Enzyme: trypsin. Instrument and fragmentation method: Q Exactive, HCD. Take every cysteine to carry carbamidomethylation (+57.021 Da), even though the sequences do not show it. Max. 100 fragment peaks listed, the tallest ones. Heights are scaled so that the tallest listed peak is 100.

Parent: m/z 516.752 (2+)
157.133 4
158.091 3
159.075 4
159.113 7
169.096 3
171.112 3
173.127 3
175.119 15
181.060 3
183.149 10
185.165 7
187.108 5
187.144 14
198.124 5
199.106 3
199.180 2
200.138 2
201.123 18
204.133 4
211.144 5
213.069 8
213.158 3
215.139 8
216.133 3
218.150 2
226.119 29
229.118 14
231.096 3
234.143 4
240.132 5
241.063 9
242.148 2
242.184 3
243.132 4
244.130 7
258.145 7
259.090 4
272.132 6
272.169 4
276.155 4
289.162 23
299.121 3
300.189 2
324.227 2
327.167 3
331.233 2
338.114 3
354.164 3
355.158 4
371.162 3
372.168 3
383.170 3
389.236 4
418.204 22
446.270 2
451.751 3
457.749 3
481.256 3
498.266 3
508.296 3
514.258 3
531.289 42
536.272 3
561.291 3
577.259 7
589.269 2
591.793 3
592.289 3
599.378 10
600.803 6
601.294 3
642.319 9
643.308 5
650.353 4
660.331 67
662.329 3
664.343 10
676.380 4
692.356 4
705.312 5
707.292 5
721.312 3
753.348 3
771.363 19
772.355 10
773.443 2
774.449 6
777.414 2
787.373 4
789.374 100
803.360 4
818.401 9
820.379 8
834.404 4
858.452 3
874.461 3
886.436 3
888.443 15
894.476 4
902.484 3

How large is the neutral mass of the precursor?
Evaluating 2 × (m/z − 1.00728) gives 1031.489 Da.

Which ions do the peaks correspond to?
175.119	y1 +R
289.162	y2 +N
418.204	y3 +E
531.289	y4 +L
660.331	y5 +E
789.374	y6 +E
888.443	y7 +V
244.130	b3 +GSV
158.091	y1-NH3
272.132	y2-NH3
514.258	y4-NH3
642.319	y5-H2O
643.308	y5-NH3
771.363	y6-H2O
226.119	b3-H2O
355.158	b4-H2O
216.133	a3
159.113	int SV-CO
169.096	int SV-H2O
187.108	int SV
201.123	int VE-CO
215.139	int EL-CO
229.118	int VE
231.096	int EE-CO
243.132	int EL
259.090	int EE

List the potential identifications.
#1 GSVEELENR [99%]

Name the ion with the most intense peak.
For m/z 789.374, the assignment is y6: the last 6 residues (EELENR), charge 1+.

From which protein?
ATPase GET3-like (LOC104216351, A0A1U7VRZ5, Nicotiana sylvestris), residues 328 to 336 (shared; other genes: 1).

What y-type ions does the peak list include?
y1, y2, y3, y4, y5, y6 and y7.

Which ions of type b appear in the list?
b3.